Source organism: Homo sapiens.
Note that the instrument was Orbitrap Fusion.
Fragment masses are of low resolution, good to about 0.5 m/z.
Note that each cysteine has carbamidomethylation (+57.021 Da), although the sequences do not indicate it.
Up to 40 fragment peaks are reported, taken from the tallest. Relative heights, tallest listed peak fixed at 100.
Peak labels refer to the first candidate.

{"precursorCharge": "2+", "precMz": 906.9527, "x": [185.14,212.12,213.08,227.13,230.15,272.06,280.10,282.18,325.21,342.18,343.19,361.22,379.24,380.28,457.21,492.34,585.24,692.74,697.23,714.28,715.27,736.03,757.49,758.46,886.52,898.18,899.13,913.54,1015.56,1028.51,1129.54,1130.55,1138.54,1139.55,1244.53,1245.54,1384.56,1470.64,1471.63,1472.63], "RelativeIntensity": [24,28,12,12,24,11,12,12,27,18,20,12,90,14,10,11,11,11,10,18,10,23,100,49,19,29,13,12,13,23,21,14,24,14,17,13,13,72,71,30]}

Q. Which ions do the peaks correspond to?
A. y1 +R(+10) = 185.14 | y2 +P = 282.18 | y3 +P = 379.24 | y4 +L = 492.34 | y7 +PPA = 757.49 | y8 +E = 886.52 | y9 +E = 1015.56 | y10 +N = 1129.54 | y11 +D = 1244.53 | y13 +PE = 1470.64 | y13²⁺ = 736.03 | b2 +QT = 230.15 | b3 +L = 343.19 | y3-H2O = 361.22 | b2-H2O = 212.12 | b3-H2O = 325.21 | precursor-H2O²⁺ = 898.18 | y3+i = 380.28 | y7+i = 758.46 | y10+i = 1130.55 | y11+i = 1245.54 | y13+i = 1471.63

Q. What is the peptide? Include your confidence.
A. QTLPEDNEEPPALPPR(+10)
Certainty: 99%
Could also be: none close

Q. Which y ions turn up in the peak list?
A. y1, y2, y3, y4, y7, y8, y9, y10, y11 and y13.

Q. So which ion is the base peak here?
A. m/z 757.49, ion y7, the last 7 residues (PPALPPR), charge 1+.